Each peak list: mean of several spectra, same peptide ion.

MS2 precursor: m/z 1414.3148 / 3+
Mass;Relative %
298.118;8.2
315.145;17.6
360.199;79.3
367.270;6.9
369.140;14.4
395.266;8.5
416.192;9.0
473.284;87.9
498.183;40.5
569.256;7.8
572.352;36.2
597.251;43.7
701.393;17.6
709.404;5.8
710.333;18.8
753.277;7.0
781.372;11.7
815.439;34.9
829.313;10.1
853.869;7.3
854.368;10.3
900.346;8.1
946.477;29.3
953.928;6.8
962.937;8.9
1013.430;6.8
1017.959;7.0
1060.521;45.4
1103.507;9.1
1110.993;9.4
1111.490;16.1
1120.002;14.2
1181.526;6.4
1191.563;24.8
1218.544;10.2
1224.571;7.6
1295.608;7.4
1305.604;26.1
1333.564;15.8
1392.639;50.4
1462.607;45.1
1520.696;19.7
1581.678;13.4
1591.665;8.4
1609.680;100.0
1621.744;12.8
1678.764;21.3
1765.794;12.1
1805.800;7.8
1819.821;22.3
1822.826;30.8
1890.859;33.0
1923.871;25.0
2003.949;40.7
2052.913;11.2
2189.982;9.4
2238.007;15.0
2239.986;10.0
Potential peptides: {"Q(pyro)AADEVLAGQHDDEFPLAIWQTGSGTQSNMNMNEVLANR": "very strong"}
Share of listed intensity explained: 90% | Cleavages seen: 30 of 38 | Source protein: Fumarate hydratase class II (fumC, P05042) | Residues: 75-113 | Protein's organism: Escherichia coli | Order not fixed by the main ion series: Q1-D4, G9-H11, W20-Q21, A37-R39
Peak annotations: internal WQ = 315.145 | y3 = 360.199 | b4 = 369.140 | internal PLAI = 395.266 | internal WQT = 416.192 | y4 = 473.284 | b5 = 498.183 | a6 = 569.256 | y5 = 572.352 | b6 = 597.251 | y6 = 701.393 | internal PLAIWQ = 709.404 | b7 = 710.333 | b8 = 781.372 | y7 = 815.439 | b16(2+) = 853.869 | b16(2+) 13C = 854.368 | y8 = 946.477 | y18-NH3(2+) = 953.928 | y19-NH3(2+) = 1017.959 | y9 = 1060.521 | b11 = 1103.507 | y20-NH3(2+) = 1110.993 | y20-NH3(2+) 13C = 1111.490 | y10 = 1191.563 | b12 = 1218.544 | y11 = 1305.604 | b13 = 1333.564 | y12 = 1392.639 | b14 = 1462.607 | y13 = 1520.696 | a15 = 1581.678 | b15-H2O = 1591.665 | b15 = 1609.680 | y14 = 1621.744 | y15 = 1678.764 | y16 = 1765.794 | y17-NH3 = 1805.800 | b17 = 1819.821 | y17 = 1822.826 | b18 = 1890.859 | y18 = 1923.871 | b19 = 2003.949 | y20 = 2238.007

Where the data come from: Sample origin: Escherichia coli. Fragment ions were generated by HCD.